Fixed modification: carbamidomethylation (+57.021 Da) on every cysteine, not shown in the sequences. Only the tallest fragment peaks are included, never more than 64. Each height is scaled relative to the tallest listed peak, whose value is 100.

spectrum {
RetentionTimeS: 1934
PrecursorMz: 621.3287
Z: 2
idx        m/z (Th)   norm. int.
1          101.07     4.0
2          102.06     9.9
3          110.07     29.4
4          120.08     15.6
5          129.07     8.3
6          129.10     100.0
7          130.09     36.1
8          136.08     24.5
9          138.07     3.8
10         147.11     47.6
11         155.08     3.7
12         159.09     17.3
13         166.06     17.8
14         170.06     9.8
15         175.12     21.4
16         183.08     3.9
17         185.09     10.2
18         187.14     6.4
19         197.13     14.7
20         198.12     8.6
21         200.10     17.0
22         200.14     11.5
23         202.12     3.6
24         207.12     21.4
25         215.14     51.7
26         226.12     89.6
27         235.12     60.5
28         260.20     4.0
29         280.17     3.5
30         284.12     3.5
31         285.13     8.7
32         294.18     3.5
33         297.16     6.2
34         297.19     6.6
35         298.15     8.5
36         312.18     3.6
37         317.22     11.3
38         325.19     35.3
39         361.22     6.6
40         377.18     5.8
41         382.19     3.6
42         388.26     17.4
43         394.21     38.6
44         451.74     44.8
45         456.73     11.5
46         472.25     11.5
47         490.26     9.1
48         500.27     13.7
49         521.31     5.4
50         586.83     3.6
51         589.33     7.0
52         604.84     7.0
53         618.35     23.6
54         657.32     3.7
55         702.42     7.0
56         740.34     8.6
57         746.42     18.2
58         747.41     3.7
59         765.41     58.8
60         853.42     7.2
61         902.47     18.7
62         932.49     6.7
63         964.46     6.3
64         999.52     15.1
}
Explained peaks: 129.10 [y1-H2O], 765.41 [y7], 215.14 [a2], 147.11 [y1], 451.74 [y8^2+], 130.09 [y1-NH3], 110.07 [immonium H], 618.35 [y6], 902.47 [y8], 388.26 [y4], 120.08 [immonium F], 999.52 [y9], 500.27 [y9^2+], 317.22 [y3], 102.06 [a1], 964.46 [b9-H2O], 260.20 [y2], 747.41 [y7-H2O], 382.19 [int PHF]
ID: ELPHFTEAGLK
Estimated confidence: 0.99
Lower-ranked matches: none
PTMs: none | Elemental formula: C57H88N14O17 | Theoretical neutral mass: 1240.6452 Da | Precursor error: -1.9 ppm | Share of listed intensity explained: 46% | Backbone bonds with an ion: 8 of 10 | Protein: Centrosome-associated protein ALMS1 (ALMS1, Q8TCU4) | Residues: 1819-1829

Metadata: Source species: Homo sapiens. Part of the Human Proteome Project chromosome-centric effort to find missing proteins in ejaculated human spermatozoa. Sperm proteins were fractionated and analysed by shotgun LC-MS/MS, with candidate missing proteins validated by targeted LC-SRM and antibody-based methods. Recorded for this sample: material: ejaculated spermatozoa. Proteins were digested with trypsin. Fragmentation | HCD.